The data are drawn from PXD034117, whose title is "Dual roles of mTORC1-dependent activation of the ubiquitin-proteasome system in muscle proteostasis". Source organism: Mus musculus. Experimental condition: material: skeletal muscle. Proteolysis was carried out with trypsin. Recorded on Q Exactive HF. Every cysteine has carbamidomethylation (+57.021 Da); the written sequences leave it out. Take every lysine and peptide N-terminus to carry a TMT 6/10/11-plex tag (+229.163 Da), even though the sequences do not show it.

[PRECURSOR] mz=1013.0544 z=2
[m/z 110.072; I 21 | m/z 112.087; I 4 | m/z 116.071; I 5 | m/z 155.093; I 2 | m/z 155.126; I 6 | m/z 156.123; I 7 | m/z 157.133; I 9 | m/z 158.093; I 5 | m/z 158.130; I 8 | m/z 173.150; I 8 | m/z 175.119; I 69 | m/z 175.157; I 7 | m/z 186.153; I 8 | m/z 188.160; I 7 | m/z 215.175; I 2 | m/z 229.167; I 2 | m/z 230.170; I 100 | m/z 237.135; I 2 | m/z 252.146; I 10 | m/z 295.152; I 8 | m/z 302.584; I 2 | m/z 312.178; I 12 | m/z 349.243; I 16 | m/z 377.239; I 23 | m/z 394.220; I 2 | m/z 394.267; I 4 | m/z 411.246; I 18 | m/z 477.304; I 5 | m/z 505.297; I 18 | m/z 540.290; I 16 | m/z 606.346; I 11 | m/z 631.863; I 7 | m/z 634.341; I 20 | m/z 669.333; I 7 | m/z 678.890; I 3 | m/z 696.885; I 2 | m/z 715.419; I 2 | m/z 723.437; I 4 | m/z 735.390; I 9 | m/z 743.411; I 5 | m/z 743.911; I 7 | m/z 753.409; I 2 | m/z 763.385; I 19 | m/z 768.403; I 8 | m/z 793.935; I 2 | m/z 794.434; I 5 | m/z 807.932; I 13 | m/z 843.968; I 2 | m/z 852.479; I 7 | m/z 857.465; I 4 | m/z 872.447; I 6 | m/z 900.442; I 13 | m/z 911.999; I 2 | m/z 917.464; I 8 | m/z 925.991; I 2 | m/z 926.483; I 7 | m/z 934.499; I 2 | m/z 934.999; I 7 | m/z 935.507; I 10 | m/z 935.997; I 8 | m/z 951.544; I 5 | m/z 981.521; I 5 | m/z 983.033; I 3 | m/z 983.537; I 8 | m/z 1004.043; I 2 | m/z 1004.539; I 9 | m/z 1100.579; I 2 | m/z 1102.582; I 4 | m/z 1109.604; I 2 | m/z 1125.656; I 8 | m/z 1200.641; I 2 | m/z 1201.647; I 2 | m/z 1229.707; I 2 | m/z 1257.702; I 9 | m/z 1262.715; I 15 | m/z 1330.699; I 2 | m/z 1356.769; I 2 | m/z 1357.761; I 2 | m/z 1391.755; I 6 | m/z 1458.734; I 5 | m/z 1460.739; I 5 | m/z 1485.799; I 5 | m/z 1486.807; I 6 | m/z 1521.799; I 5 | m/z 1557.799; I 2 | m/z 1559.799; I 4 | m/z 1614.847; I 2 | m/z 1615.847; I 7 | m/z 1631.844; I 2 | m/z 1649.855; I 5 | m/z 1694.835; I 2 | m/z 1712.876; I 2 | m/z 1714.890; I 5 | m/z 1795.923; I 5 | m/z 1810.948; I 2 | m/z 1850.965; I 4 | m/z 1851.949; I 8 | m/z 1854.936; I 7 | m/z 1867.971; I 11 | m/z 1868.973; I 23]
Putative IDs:
- FQEEHKVEEVHR - 99%
Chemical formula: C84[13C]8H143N23[15N]2O26 | Error: +4.8 ppm | Matched intensity: 65% | Cleavages seen: 11 of 11 | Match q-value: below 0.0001 | Residues the ladder does not order: none
Peak labels:
- 110.072: imm(H)
- 112.087: imm(R-NH3)
- 158.093: y1-NH3
- 175.119: y1
- 230.170: whole tag
- 237.135: int VH
- 295.152: y2-NH3
- 312.178: y2
- 349.243: a1
- 377.239: b1
- 394.220: y3-NH3
- 411.246: y3
- 477.304: a2
- 505.297: b2
- 540.290: y4
- 606.346: a3
- 631.863: y8++
- 634.341: b3
- 669.333: y5
- 678.890: b7++
- 715.419: int KVEE
- 723.437: int EHKV
- 735.390: a4
- 743.411: b8++
- 743.911: b8++ M+1
- 753.409: int EEHK
- 763.385: b4
- 768.403: y6
- 807.932: b9++
- 857.465: b10++
- 872.447: a5
- 900.442: b5
- 925.991: b11++
- 1004.043: parent-H2O++
- 1004.539: parent-NH3++
- 1125.656: y7
- 1229.707: a6
- 1257.702: b6
- 1262.715: y8
- 1356.769: b7
- 1357.761: b7 M+1
- 1391.755: y9
- 1485.799: b8
- 1486.807: b8 M+1
- 1614.847: b9
- 1631.844: y11-NH3